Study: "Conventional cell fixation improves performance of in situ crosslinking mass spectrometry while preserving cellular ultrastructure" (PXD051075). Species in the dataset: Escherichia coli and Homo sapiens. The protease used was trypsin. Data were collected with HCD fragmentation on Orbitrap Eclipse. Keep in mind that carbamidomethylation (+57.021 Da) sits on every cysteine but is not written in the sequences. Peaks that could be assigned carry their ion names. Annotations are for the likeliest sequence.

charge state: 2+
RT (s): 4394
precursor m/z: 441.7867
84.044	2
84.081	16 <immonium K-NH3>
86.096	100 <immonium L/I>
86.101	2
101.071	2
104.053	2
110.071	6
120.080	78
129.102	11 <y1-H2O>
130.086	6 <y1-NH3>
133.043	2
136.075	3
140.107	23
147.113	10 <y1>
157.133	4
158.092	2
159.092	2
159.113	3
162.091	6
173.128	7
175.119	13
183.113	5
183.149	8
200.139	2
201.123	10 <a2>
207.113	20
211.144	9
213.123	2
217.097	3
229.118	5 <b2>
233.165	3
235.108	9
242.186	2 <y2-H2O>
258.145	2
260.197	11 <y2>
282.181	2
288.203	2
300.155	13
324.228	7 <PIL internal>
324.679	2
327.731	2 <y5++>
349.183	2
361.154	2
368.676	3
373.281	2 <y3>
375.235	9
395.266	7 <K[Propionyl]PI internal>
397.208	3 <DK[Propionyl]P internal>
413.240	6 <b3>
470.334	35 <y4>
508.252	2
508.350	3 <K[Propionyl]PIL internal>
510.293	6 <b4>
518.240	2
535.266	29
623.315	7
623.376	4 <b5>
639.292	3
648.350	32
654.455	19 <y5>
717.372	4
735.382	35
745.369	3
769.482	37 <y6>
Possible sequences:
1. IDK[Propionyl]PILK (90%)
Modified residues: propionylation on K3; Formula: C42H75N9O11; Calculated monoisotopic mass: 881.5586 Da; Precursor error: +0.3 ppm; Matched intensity: 45%